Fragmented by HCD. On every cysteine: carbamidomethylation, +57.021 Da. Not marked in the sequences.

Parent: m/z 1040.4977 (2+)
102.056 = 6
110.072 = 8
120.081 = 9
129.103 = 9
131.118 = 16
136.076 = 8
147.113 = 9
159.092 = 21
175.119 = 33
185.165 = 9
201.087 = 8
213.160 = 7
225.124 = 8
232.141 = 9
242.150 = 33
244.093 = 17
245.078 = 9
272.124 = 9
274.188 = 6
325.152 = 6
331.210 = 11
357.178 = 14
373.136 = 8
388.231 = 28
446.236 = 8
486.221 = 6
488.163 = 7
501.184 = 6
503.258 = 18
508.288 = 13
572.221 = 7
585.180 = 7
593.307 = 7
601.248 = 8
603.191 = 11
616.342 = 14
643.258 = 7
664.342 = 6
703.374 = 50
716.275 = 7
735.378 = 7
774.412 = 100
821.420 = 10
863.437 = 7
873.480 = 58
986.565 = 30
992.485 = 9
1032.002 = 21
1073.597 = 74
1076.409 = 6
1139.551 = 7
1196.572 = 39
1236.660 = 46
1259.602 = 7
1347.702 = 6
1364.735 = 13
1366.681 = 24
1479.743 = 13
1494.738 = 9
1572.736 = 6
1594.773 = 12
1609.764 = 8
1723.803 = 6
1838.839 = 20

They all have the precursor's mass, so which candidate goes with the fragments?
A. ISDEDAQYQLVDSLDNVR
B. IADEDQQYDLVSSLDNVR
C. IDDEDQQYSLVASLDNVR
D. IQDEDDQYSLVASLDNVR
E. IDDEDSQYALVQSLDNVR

D

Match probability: 99%
Annotated peaks: 175.119 y1 | 274.188 y2 | 388.231 y3 | 503.258 y4 | 616.342 y5 | 703.374 y6 | 774.412 y7 | 873.480 y8 | 986.565 y9 | 1073.597 y10 | 1236.660 y11 | 1479.743 y13 | 1594.773 y14 | 1723.803 y15 | 1838.839 y16 | 242.150 b2 | 357.178 b3 | 486.221 b4 | 601.248 b5 | 716.275 b6 | 1347.702 y12-NH3 | 225.124 b2-NH3 | 1076.409 b9-H2O | 185.165 int LV-CO | 213.160 int LV | 244.093 int QD | 245.078 int DE | 373.136 int QDE | 488.163 int QDED | 102.056 immonium E | 136.076 immonium Y